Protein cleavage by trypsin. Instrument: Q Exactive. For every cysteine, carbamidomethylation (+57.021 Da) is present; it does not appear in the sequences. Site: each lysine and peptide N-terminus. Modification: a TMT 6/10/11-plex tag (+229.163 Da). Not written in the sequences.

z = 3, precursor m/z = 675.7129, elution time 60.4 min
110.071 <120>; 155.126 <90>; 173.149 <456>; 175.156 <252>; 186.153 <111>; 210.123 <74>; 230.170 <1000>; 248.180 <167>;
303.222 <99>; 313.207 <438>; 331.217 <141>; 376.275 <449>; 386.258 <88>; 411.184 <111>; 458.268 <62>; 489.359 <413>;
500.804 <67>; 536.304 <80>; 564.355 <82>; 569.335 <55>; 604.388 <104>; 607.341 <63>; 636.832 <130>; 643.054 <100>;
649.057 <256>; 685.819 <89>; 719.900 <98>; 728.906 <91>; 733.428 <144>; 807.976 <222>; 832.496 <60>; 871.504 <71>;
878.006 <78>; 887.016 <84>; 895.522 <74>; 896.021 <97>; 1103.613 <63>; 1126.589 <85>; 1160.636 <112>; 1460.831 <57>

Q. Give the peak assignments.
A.
y1 +K: 376.28
y2 +I: 489.36
y3 +D: 604.39
y4 +E: 733.43
y5 +V: 832.50
y8 +PSS: 1103.61
y9 +G: 1160.64
y11++ +PK: 807.98
b1 +T[+79.9663]: 411.18
b10-H3PO4++: 719.90
precursor-H3PO4+++: 643.05
intact tag: 230.17

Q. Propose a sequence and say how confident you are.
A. T[+79.9663]PKGPSSVEDIK (near certain)

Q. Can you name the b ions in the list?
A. b1.

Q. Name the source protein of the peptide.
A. Nucleophosmin (NPM1, P06748), residues 237 to 248.

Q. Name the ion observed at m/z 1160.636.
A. The peak at m/z 1160.636 is y9: the last 9 residues (GPSSVEDIK), charge 1+.

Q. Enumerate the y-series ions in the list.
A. y1, y2, y3, y4, y5, y8, y9 and y11.